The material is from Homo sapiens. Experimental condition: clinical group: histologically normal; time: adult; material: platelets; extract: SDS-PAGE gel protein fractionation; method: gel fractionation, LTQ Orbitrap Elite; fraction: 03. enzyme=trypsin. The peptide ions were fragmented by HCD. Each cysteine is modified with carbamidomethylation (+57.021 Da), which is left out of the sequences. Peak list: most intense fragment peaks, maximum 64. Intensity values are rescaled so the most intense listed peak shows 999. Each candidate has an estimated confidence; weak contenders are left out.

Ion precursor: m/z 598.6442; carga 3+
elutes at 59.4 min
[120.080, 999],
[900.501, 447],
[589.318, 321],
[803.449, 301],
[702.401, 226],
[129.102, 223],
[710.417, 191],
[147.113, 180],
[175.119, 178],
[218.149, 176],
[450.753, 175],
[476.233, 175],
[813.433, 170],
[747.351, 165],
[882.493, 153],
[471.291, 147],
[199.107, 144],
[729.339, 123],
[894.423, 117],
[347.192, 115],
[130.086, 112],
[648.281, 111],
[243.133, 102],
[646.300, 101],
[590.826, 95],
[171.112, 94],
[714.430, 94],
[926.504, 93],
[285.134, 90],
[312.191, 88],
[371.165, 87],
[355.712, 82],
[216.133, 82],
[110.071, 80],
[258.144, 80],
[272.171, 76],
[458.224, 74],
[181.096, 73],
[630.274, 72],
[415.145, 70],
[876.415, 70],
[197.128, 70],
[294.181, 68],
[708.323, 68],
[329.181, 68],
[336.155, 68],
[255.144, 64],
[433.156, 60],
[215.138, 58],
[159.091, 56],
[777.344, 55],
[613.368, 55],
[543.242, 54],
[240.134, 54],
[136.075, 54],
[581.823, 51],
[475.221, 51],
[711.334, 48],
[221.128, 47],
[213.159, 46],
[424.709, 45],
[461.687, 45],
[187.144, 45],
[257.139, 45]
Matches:
- VSKN[+0.9840]SETFPTILEEAK: very strong, 99%
Mods: deamidation on N4
Calculated mass: 1792.9095 Da
Precursor error: +0.7 ppm
Matched intensity: 67%
Backbone bonds with an ion: 10 of 15
Source protein: Protein diaphanous homolog 1 (DIAPH1, O60610)
Position in protein: 1250-1265
Taxon: Homo sapiens
Neutral mass: 1792.911 Da
Residues whose order the peaks leave open: V1-E6
Identified fragments:
120.080	Imm-F
129.102	y1-H2O
130.086	y1-NH3
147.113	y1
171.112	int(PT-CO)
181.096	int(PT-H2O)
187.144	int(TI-CO)
197.128	int(TI-H2O)
199.107	int(PT)
215.138	int(TI)
216.133	int(SK)
218.149	y2
243.133	int(LE)
294.181	int(PTI-H2O)
312.191	int(PTI)
329.181	y3-H2O
347.192	y3
433.156	int(N[+0.9840]SET)
450.753	y8++
458.224	y4-H2O
475.221	int(ETFP)
476.233	y4
589.318	y5
646.300	b6
702.401	y6
729.339	b7-H2O
747.351	b7
803.449	y7
876.415	b8-H2O
882.493	y8-H2O
894.423	b8
900.501	y8